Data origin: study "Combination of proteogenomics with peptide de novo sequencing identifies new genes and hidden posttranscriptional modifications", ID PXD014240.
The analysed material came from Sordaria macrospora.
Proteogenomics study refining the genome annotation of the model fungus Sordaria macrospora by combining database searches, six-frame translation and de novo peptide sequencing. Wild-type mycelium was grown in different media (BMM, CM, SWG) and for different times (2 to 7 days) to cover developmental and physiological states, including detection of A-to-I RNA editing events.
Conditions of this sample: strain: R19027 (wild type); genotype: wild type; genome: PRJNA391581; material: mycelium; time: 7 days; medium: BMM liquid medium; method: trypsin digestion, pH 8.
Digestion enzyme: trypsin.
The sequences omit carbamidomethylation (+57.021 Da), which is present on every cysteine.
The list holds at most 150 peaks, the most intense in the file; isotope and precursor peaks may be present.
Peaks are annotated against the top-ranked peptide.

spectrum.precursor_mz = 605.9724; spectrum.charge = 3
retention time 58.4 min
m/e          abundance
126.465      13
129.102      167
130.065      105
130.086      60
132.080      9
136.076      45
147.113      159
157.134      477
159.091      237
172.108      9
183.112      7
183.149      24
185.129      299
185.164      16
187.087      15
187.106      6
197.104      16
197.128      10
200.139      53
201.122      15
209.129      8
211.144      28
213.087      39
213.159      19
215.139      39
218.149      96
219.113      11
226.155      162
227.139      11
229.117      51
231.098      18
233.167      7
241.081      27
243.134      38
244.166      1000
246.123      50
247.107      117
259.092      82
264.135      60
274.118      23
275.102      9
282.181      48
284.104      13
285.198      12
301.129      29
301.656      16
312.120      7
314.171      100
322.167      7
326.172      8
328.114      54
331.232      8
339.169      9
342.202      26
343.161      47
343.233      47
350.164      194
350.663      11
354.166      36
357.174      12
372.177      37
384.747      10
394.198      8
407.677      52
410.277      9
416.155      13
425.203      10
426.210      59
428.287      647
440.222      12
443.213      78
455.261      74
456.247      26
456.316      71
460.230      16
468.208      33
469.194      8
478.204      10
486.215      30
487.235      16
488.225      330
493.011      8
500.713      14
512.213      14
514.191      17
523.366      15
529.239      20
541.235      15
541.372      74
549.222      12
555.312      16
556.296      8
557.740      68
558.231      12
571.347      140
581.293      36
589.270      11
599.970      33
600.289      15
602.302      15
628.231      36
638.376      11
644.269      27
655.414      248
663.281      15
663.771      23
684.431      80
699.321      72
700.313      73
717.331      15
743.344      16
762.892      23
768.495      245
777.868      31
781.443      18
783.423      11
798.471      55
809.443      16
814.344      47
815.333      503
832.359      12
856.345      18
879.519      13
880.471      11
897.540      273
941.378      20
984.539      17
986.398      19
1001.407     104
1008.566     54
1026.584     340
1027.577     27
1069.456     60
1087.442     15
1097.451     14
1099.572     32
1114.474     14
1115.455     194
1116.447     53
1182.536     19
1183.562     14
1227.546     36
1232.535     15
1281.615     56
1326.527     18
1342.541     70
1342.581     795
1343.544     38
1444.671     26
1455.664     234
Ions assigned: {"147.113": "y1", "244.166": "y2", "343.233": "y3", "456.316": "y4", "571.347": "y5", "684.431": "y6", "798.471": "y7", "984.539": "y8", "1099.572": "y9", "762.892": "y13^2", "602.302": "b5", "301.656": "b5^2", "717.331": "b6", "832.359": "b7", "129.102": "y1-18", "130.086": "y1-17", "226.155": "y2-18", "227.139": "y2-17", "781.443": "y7-17", "274.118": "b2-18", "275.102": "b2-17", "487.235": "b4-18", "488.225": "b4-17", "699.321": "b6-18", "700.313": "b6-17", "350.164": "b6-18^2", "814.344": "b7-18", "815.333": "b7-17", "407.677": "b7-18^2", "1001.407": "b8-17", "500.713": "b8-18^2", "1114.474": "b9-18", "1115.455": "b9-17", "557.740": "b9-18^2", "558.231": "b9-17^2", "1227.546": "b10-18", "1342.581": "b11-18", "1455.664": "b12-18", "777.868": "b13-18^2", "264.135": "a2", "599.970": "parent-18^3", "600.289": "parent-17^3", "185.164": "internal LV-28", "197.128": "internal VP", "201.122": "internal ID-28", "213.087": "internal PN(+0.98)", "213.159": "internal LV", "229.117": "internal ID", "301.129": "internal WN", "328.114": "internal PN(+0.98)D", "342.202": "internal IDL", "343.161": "internal NID", "416.155": "internal DWN", "426.210": "internal GRPN(+0.98)", "456.247": "internal NIDL", "514.191": "internal PN(+0.98)DW", "529.239": "internal DWNI", "628.231": "internal PN(+0.98)DWN", "136.076": "imm(Y)", "159.091": "imm(W)", "350.663": "b6-18^2 13C"}
First choice: QYGRPN(+0.98)DWNIDLVPK - 0.98
Modified residues: deamidation on N6
Chemical formula: C82H122N22O25
Theoretical neutral mass: 1814.8951 Da
Precursor error: +0.1 ppm
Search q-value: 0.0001
Order not shown by the fragments: Q1-Y2, G3-P5